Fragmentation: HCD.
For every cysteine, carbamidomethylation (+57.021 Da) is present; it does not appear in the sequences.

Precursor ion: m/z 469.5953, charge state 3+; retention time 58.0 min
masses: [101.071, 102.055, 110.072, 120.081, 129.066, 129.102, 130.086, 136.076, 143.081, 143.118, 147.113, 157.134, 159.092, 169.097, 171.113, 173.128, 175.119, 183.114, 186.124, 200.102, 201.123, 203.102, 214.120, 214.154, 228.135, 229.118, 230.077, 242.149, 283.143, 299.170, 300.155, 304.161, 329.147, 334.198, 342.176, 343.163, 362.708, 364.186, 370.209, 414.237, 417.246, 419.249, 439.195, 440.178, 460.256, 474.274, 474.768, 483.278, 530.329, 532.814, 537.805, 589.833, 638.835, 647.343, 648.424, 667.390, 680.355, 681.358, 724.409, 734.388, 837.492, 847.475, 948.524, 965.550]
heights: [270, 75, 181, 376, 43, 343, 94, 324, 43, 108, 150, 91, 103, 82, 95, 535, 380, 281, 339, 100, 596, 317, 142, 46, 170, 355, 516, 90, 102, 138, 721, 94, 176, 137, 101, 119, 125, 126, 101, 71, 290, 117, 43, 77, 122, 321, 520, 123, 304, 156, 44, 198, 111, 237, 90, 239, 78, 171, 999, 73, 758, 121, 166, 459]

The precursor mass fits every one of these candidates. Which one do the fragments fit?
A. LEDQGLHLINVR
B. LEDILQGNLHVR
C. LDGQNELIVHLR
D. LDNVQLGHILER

The answer is LDNVQLGHILER, option D. Matching b and y ions: 2 for A, 2 for B, 4 for C and 17 for D.

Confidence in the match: firm, 99%
Fragment assignments: 101.071: immonium Q | 102.055: immonium E | 110.072: immonium H | 143.118: internal LG-28 | 171.113: internal LG | 175.119: y1 | 186.124: internal NV-28 | 201.123: a2 | 214.120: internal NV | 214.154: internal QL-28 | 228.135: internal VQ | 229.118: b2 | 230.077: internal DN | 242.149: internal QL | 299.170: internal QLG | 304.161: y2 | 329.147: internal DNV | 334.198: y5(2+) | 342.176: internal NVQ | 343.163: b3 | 362.708: y6(2+) | 417.246: y3 | 419.249: y7(2+) | 474.274: y8-18(2+) | 474.768: y8-17(2+) | 483.278: y8(2+) | 530.329: y4 | 532.814: y9(2+) | 589.833: y10(2+) | 638.835: y11-17(2+) | 647.343: y11(2+) | 667.390: y5 | 724.409: y6 | 837.492: y7 | 948.524: y8-17 | 965.550: y8